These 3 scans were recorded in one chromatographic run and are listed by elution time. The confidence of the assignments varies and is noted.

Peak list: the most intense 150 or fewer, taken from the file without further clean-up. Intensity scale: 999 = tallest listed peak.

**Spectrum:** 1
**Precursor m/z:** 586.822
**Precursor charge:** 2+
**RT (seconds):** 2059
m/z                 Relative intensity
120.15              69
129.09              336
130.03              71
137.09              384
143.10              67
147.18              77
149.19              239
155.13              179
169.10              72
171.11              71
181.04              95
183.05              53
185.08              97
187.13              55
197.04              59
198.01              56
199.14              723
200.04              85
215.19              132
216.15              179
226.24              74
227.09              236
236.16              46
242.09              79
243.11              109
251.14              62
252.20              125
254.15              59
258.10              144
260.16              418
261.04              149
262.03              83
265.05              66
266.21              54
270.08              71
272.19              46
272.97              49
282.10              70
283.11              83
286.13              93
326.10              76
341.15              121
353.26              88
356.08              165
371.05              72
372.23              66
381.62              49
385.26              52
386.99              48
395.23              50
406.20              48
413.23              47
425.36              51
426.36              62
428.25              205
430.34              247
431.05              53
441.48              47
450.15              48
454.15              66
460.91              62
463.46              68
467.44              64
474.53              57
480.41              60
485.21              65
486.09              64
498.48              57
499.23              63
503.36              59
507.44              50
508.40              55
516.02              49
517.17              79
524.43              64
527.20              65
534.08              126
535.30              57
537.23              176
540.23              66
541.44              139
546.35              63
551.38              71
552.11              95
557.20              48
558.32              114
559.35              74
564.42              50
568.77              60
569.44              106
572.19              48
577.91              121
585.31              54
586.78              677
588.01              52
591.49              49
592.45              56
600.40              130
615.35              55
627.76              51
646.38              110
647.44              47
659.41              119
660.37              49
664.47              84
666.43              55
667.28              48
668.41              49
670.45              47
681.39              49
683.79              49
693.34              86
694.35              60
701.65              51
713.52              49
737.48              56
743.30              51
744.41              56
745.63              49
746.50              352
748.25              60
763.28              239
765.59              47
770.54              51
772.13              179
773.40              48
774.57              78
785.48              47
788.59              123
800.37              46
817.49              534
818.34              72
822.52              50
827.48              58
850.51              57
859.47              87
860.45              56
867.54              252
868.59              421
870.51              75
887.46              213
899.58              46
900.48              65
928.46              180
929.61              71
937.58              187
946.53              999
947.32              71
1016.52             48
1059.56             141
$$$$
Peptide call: LLEASTQFQK(+8), 99%
Explained intensity: 30%
Species: Homo sapiens
Peak labels:
imm(F)	120.15
y1-H2O	137.09
y1	155.13
a2	199.14
b2	227.09
y2	283.11
b3	356.08
y3	430.34
y4	558.32
precursor-H2O^2	577.91
b6	615.35
y5	659.41
y5+i	660.37
y6	746.50
y7	817.49
y7+i	818.34
y8-H2O	928.46
y8-H2O+i	929.61
y8	946.53
y9	1059.56

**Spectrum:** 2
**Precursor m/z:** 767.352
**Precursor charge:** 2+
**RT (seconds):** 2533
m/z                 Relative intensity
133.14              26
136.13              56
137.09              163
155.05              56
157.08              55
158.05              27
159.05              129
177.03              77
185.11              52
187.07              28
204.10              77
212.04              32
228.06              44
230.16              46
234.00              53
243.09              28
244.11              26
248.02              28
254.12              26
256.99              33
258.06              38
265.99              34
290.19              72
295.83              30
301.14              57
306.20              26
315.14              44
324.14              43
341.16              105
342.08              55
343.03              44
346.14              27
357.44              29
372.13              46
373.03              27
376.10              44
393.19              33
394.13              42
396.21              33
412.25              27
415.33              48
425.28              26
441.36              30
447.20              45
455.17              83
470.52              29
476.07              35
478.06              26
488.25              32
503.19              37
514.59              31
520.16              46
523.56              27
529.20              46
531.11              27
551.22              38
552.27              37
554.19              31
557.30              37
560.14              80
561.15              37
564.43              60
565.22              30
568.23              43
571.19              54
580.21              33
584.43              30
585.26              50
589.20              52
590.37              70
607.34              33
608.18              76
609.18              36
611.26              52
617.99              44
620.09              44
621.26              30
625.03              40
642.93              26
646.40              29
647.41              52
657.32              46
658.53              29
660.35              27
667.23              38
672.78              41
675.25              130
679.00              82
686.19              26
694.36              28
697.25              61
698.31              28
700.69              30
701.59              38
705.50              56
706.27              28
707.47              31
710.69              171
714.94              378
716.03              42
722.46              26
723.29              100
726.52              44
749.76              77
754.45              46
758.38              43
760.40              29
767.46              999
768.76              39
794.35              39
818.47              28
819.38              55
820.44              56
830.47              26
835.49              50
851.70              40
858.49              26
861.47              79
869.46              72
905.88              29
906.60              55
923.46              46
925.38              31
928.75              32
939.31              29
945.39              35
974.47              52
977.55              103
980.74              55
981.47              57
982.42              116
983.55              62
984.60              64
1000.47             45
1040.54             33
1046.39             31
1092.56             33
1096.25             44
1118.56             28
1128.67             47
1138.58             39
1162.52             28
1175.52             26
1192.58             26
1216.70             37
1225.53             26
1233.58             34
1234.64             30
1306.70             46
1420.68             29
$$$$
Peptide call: DGQAM(cam)LWDLNEGK, 70% or (cam)-DGQAMLWDLNEGK, 5%
These differ only in where the modification sits.
Peak labels under the best match:
b2-H2O	155.05
imm(W)	159.05
y2-NH3	187.07
y2	204.10
b3	301.14
y3-H2O	315.14
b4	372.13
y4	447.20
b5	560.14
b5+i	561.15
y6	675.25
precursor-H2O^2	758.38
y7	861.47
y8	974.47
y9	1162.52
y10	1233.58
y10+i	1234.64

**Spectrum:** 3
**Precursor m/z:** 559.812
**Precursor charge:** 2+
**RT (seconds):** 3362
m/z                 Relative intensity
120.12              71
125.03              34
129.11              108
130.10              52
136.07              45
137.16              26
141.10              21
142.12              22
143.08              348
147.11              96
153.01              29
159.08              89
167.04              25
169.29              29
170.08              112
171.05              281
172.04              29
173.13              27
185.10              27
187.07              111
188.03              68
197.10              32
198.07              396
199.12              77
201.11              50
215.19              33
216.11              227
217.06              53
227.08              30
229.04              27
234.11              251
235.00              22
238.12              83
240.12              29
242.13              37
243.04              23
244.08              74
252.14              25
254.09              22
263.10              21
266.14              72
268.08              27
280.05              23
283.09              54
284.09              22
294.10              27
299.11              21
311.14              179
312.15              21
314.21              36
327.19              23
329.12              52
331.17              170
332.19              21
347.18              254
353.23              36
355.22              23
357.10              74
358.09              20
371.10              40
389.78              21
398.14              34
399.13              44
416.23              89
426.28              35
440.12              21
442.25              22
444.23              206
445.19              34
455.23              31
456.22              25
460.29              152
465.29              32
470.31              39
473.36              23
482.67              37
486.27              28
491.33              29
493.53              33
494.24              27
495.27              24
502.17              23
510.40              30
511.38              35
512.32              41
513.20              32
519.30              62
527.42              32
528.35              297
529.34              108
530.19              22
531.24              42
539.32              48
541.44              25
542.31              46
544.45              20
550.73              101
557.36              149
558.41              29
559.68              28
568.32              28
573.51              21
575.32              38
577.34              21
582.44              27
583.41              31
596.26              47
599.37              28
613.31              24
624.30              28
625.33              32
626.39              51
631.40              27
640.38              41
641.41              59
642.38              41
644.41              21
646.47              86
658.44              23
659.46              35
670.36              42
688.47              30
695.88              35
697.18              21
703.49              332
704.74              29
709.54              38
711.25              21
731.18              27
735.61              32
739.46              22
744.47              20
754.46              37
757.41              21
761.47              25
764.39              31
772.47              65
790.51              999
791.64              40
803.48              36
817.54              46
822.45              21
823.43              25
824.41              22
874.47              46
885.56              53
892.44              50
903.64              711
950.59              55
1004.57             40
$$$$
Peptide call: (cam)-GTLSGWILSK, 60%
Peak labels:
y1-H2O	129.11
y1	147.11
imm(W)	159.08
b2-H2O	198.07
b2	216.11
y2	234.11
b3-H2O	311.14
y3	347.18
b4	416.23
b5-H2O	455.23
y4	460.29
precursor-H2O^2	550.73
y5	646.47
y6	703.49
y7	790.51
y7+i	791.64
y8	903.64
y9	1004.57

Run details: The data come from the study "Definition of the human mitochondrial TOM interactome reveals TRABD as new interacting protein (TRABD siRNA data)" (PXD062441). Sample species: Homo sapiens. Enzyme: trypsin. Recorded with HCD fragmentation (instrument: Orbitrap Ascend). Fragment m/z values are accurate only to about 0.5.